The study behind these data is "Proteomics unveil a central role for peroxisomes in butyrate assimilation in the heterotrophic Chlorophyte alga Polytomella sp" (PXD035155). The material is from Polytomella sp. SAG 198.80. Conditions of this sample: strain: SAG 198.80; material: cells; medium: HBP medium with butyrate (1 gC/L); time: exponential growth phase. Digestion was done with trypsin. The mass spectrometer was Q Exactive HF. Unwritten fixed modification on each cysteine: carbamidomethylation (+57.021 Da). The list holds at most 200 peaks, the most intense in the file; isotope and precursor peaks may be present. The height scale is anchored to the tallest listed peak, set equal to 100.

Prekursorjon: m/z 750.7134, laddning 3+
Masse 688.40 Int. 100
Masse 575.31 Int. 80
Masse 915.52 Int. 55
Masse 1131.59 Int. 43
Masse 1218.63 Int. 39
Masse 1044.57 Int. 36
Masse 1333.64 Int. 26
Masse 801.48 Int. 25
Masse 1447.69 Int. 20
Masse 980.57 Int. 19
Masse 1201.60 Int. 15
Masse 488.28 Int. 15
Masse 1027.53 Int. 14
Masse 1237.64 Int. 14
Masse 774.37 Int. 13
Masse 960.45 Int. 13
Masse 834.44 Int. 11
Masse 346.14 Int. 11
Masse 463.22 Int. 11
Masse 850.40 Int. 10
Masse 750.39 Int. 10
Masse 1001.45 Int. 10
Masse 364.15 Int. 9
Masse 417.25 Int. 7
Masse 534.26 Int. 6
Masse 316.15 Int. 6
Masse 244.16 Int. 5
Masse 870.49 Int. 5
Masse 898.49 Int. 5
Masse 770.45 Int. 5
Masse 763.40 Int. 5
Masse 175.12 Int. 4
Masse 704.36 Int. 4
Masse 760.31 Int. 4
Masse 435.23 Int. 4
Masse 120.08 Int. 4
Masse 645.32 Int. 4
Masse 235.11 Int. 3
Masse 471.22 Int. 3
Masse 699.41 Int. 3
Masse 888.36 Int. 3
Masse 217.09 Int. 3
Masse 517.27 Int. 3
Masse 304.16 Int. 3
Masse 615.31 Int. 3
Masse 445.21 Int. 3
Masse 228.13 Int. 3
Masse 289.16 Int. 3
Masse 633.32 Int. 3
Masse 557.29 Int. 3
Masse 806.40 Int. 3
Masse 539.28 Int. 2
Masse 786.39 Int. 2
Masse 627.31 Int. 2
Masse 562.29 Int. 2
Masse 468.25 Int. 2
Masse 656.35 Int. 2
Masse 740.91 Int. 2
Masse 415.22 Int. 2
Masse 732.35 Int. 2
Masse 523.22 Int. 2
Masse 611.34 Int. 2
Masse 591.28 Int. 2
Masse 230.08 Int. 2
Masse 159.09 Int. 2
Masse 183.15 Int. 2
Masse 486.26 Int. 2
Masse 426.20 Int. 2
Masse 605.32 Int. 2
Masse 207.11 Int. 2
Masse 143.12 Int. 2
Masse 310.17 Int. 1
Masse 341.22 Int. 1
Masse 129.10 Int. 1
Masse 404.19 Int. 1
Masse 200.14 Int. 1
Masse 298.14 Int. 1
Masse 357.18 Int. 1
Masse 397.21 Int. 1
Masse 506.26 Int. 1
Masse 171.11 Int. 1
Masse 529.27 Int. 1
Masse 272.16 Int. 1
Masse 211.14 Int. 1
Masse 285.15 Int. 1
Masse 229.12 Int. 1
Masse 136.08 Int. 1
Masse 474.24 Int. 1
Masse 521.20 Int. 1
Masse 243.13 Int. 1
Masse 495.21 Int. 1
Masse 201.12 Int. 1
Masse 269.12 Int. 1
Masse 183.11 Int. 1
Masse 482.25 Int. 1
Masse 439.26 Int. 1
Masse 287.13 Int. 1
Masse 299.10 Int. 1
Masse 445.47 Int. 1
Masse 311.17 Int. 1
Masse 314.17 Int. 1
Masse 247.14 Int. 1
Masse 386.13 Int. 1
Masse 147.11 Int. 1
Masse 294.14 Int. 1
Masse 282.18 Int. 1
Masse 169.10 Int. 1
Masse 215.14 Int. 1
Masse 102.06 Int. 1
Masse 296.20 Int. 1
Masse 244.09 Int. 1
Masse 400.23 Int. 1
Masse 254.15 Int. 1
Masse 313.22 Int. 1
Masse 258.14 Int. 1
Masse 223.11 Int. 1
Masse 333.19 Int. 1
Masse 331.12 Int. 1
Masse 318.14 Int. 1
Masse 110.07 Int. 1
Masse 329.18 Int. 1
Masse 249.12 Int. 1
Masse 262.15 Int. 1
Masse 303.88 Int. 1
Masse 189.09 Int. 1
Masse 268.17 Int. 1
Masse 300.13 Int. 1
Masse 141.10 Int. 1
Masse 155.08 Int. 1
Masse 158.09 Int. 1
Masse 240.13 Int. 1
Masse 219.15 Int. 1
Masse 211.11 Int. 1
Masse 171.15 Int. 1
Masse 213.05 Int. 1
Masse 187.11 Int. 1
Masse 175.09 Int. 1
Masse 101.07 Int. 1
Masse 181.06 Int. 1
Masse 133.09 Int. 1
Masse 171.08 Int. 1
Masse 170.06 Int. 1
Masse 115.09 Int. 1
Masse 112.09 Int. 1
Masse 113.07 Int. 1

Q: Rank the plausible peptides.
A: FSEVVAGLNDSSENLLSAIER (confidence 99%)

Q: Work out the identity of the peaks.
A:
ion	m/z
y1	175.12
y2	304.16
y3	417.25
y4	488.28
y5	575.31
y6	688.40
y7	801.48
y8	915.52
y9	1044.57
y10	1131.59
y11	1218.63
y12	1333.64
y13	1447.69
b2	235.11
b3	364.15
b4	463.22
b5	562.29
b6	633.32
y1-NH3	158.09
y2-NH3	287.13
y8-NH3	898.49
y9-NH3	1027.53
y11-NH3	1201.60
b2-H2O	217.09
b3-H2O	346.14
b4-H2O	445.21
b6-H2O	615.31
a2	207.11
a4	435.23
int(VA-CO)	143.12
int(VA)	171.11
int(LS-H2O)	183.11
int(LN-CO)	200.14
int(LS)	201.12
int(EV-H2O)	211.11
int(IE-CO)	215.14
int(LN)	228.13
int(EV)	229.12
int(ND)	230.08
int(IE)	243.13
int(EN)	244.09
int(LSA-H2O)	254.15
int(LSA)	272.16
int(GLN)	285.15
int(SEV-H2O)	298.14
int(AIE)	314.17
int(SEV)	316.15
int(SEN)	331.12
int(NLL)	341.22
int(ENL)	357.18
int(SEVV)	415.22
imm. E	102.06
imm. R-NH3	112.09
imm. F	120.08

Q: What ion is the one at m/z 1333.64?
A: That peak, m/z 1333.64, is y12: the last 12 residues (DSSENLLSAIER), charge 1+.

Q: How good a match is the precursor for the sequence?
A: The error is +0.4 ppm relative to the theoretical m/z of 750.7131.

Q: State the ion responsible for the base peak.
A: The signal at m/z 688.40 corresponds to y6, namely the last 6 residues (LSAIER), charge 1+.